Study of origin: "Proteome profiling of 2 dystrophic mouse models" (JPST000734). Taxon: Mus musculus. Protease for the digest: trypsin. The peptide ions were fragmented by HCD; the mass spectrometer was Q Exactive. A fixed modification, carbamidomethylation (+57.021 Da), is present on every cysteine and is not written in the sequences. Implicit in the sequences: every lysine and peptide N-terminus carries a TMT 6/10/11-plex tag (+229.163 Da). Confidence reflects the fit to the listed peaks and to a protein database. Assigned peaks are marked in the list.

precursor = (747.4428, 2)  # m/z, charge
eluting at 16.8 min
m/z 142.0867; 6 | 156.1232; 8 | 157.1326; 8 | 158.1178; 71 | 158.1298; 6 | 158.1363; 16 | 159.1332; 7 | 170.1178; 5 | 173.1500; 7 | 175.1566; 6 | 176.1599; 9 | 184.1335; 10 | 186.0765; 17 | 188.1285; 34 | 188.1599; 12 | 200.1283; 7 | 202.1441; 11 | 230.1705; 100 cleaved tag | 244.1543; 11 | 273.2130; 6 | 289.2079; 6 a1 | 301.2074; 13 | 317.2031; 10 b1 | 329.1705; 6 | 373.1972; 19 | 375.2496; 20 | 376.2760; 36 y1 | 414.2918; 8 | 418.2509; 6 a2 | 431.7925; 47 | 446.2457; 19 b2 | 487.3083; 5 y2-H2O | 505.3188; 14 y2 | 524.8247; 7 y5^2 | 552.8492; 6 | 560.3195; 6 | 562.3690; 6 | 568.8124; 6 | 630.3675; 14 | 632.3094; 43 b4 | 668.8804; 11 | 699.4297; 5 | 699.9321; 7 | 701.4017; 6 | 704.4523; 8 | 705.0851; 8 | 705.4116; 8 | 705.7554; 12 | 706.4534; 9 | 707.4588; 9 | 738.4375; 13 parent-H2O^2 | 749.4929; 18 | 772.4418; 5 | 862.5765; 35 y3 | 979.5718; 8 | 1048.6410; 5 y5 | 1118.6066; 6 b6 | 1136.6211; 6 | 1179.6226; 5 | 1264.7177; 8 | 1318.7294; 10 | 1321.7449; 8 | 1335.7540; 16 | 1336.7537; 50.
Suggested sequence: SEADKEK - 98%
Modified residues: only the fixed ones; Calculated mass: 1492.8706 Da; Share of listed intensity explained: 33%; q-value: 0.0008; Protein: Reticulophagy regulator 1 (Retreg1, Q8VE91); Precursor neutral mass: 1492.871 Da; Order not fixed by the main ion series: A3-D4